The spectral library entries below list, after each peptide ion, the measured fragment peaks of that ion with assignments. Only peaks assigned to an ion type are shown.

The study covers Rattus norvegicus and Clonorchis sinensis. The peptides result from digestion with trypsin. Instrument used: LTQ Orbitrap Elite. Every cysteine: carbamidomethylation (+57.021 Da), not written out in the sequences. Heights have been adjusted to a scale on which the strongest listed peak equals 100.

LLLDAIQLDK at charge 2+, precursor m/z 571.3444
101.070 / 7.8 [immonium Q]; 129.101 / 9.5 [y1-H2O]; 130.086 / 6.8 [y1-NH3]; 147.112 / 14.7 [y1]; 199.179 / 100.0 [a2]
227.174 / 34.2 [b2]; 244.129 / 4.8 [y2-H2O]; 262.138 / 24.9 [y2]; 300.153 / 62.5 [LDA internal]; 313.185 / 10.1 [AIQ internal]
342.200 / 12.1 [LLD internal]; 357.174 / 10.6 [QLD internal]; 375.221 / 18.7 [y3]; 413.237 / 16.5 [LLDA internal]; 428.211 / 10.3 [DAIQ internal]
485.268 / 12.8 [y4-H2O]; 486.253 / 20.4 [y4-NH3]; 503.280 / 15.0 [y4]; 616.361 / 6.2 [y5]; 687.404 / 7.1 [y6]
802.428 / 10.7 [y7]; 915.507 / 9.1 [y8]
Confidence: 0.99